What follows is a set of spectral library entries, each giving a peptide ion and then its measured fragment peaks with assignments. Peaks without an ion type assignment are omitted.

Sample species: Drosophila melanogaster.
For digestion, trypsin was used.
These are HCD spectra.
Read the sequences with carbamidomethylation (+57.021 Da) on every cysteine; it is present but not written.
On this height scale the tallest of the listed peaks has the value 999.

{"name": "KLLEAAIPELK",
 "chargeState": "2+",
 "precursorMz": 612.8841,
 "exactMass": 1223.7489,
 "peak_mz": [101.11, 129.10, 130.09, 147.11, 199.11, 199.18, 214.19, 215.14, 224.18, 225.16, 227.10, 227.18, 242.19, 243.14, 256.17, 260.20, 272.13, 314.17, 327.28, 337.26, 338.24, 340.19, 355.27, 385.21, 468.28, 486.29, 555.35, 599.38, 626.39, 670.42, 711.48, 721.46, 739.47, 741.45, 852.49, 870.50, 965.57, 983.58, 1078.65, 1096.67],
 "y": [74, 999, 126, 206, 29, 48, 39, 48, 70, 56, 120, 25, 144, 43, 27, 391, 33, 29, 33, 55, 29, 117, 78, 107, 39, 930, 35, 83, 87, 99, 66, 24, 252, 208, 34, 227, 168, 405, 37, 158],
 "ann": ["a1", "y1-H2O", "y1-NH3", "y1", "int(PE-CO)", "int(LL-CO)", "a2", "int(LE-CO)", "b2-H2O", "b2-NH3", "int(PE)", "int(LL)", "b2", "int(LE)", "int(AAI)", "y2", "int(EAA)", "int(LEA)", "a3", "b3-H2O", "b3-NH3", "int(IPE)", "b3", "int(LEAA)", "y4-H2O", "y4", "b5", "y5", "b6", "y6", "a7", "b7-H2O", "b7", "y7", "y8-H2O", "y8", "b9", "y9", "b10", "y10"]}
Reliability: secure

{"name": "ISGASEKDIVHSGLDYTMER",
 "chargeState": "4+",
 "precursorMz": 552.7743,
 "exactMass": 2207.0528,
 "peak_mz": [110.07, 136.08, 145.06, 173.13, 175.12, 201.12, 216.10, 225.10, 240.14, 258.15, 304.16, 435.20, 536.25, 595.77, 604.77, 699.00, 699.32, 755.38, 768.36, 788.38, 814.34, 823.41, 832.42, 927.43, 940.45, 940.95, 984.45, 1053.47, 1071.48, 1208.54],
 "y": [999, 850, 242, 319, 408, 212, 201, 105, 100, 71, 192, 535, 529, 127, 165, 132, 537, 237, 71, 143, 375, 66, 101, 120, 64, 82, 492, 98, 757, 180],
 "ann": ["immonium H", "immonium Y", "int(SG)", "a2", "y1", "b2", "int(SGA)", "int(HS)", "b3-H2O", "b3", "y2", "y3", "y4", "y10-H2O++", "y10++", "y19+++", "y5", "b15++", "y13++", "b8", "y6", "y14-H2O++", "y14++", "y7", "y16++", "y16++ isotope", "y8", "y9-H2O", "y9", "y10"]}
Reliability: secure

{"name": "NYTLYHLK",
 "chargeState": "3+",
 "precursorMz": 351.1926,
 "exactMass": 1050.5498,
 "peak_mz": [110.07, 129.10, 130.09, 136.08, 147.11, 242.19, 250.12, 260.20, 280.66, 337.21, 397.26, 414.22, 515.26, 560.32, 673.41],
 "y": [459, 524, 127, 999, 176, 59, 223, 206, 139, 204, 283, 306, 430, 606, 184],
 "ann": ["immonium H", "y1-H2O", "y1-NH3", "immonium Y", "y1", "y2-H2O", "a2", "y2", "y4++", "y5++", "y3", "int(LYH)", "int(TLYH)", "y4", "y5"]}
Reliability: secure